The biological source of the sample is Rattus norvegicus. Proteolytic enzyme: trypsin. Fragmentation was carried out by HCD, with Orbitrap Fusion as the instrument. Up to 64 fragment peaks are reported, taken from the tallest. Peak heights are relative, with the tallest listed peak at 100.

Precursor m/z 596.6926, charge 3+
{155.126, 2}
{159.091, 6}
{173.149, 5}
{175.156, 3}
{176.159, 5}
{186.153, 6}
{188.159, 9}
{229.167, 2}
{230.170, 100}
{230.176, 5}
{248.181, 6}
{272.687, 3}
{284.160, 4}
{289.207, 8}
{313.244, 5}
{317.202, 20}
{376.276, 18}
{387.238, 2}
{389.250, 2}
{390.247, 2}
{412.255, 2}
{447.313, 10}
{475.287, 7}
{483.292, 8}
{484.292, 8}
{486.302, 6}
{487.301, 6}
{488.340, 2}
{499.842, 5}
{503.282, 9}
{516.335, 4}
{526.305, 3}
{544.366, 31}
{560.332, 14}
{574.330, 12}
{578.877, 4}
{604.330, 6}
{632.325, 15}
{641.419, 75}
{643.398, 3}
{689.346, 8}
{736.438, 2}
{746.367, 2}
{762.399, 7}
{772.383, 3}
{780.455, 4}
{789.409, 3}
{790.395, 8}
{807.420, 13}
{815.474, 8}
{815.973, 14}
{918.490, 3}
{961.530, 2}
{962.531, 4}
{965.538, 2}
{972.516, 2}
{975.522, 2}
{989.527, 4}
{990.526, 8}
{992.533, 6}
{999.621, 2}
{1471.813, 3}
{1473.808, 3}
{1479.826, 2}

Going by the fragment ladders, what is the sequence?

Precursor neutral mass is 1787.056 Da (m/z 596.6926, charge state 3+).

The y-ion series, read from the C-terminus, with a start of 19.018 (water plus a proton):
y1 376.276: +357.258 = K(+229.16)
y2 447.313: +71.037 = A
y3 544.366: +97.053 = P
y4 641.419: +97.053 = P
End of the y ladder to MH+: 1146.64 = an unresolved gap

In the b series, reading runs from the N-terminus and begins at a proton (1.007):
b1 317.202: +316.195 = S with the terminal +229.16
b2 503.282: +186.080 = W
b3 632.325: +129.043 = E
b4 689.346: +57.021 = G
b5 790.395: +101.049 = T

The complement of y 641.419 lies 357.26 from b 790.395: K(+229.16)

Result: (tmt)-SWEGTK(tmt)PPAK(tmt), 1787.055 Da (calculated).

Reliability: 0.99
Annotated peaks: 159.091 is Imm-W; 230.170 is tag ion; 272.687 is y(3)++; 289.207 is a(1); 317.202 is b(1); 376.276 is y(1); 447.313 is y(2); 475.287 is a(2); 499.842 is y(5)++; 503.282 is b(2); 516.335 is int(GTK(tmt)); 544.366 is y(3); 574.330 is b(6)++; 578.877 is y(7)++; 604.330 is a(3); 632.325 is b(3); 641.419 is y(4); 643.398 is y(8)++; 689.346 is b(4); 736.438 is y(9)++; 762.399 is a(5); 772.383 is b(5)-H2O; 790.395 is b(5)